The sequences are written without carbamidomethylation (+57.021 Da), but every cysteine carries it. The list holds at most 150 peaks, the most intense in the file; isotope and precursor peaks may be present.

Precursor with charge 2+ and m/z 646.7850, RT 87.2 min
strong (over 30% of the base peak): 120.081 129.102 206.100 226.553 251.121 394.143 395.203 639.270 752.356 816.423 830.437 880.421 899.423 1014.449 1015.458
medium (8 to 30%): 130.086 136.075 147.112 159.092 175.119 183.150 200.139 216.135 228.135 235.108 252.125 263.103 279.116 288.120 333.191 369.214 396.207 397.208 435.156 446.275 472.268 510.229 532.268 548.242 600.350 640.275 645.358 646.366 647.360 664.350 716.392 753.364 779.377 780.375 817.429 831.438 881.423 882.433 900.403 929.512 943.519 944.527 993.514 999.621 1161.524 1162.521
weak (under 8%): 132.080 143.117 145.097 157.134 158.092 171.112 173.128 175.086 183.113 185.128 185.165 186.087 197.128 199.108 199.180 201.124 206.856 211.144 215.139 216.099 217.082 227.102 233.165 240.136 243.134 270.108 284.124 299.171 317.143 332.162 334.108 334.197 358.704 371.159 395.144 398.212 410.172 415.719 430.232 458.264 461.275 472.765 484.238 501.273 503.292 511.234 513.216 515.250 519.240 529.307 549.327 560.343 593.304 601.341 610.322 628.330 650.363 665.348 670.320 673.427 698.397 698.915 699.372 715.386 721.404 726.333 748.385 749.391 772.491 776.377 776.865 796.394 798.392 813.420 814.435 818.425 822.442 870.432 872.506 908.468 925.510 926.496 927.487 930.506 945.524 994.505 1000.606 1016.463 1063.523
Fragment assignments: imm F 120.081; imm Y 136.075; y1-17 158.092; y1 175.119; a2 251.121; a2 iso1 252.125; b2 279.116; b3 394.143; b3 iso1 395.144; y3 395.203; y3 iso1 396.207; FDF internal 410.172; y4 510.229; y4 iso1 511.234; y5 639.270; y5 iso1 640.275; y6 752.356; y6 iso1 753.364; y7 899.423; y8 1014.449; y8 iso1 1015.458; y8 iso2 1016.463; y9 1161.524; y9 iso1 1162.521
Call: MFDFLEDGYR
Estimated confidence: 99%
Modified residues: none | Formula: C59H81N13O18S | Precursor mass error: +0.9 ppm | Explained intensity: 36% | Backbone bonds with an ion: 8 of 9 | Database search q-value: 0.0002
Likely interfering peptide: SKTTNLANLITDAM[Oxidation]LWK, charge 3, m/z 646.01; its peaks: y1 147.112; b2 216.135; y2 333.191; y3 446.275; b5 532.268; b6 645.358; y5 664.350; b7 716.392; y6 779.377; b8 830.437; y7 880.421; b9 943.519

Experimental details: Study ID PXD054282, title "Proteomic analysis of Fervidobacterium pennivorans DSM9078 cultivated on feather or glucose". Species: Fervidobacterium pennivorans DSM 9078. Recorded for this sample: strain: DSM 9078; genome: CP003260. Enzyme used for proteolysis: trypsin. Instrument | Orbitrap Exploris 480.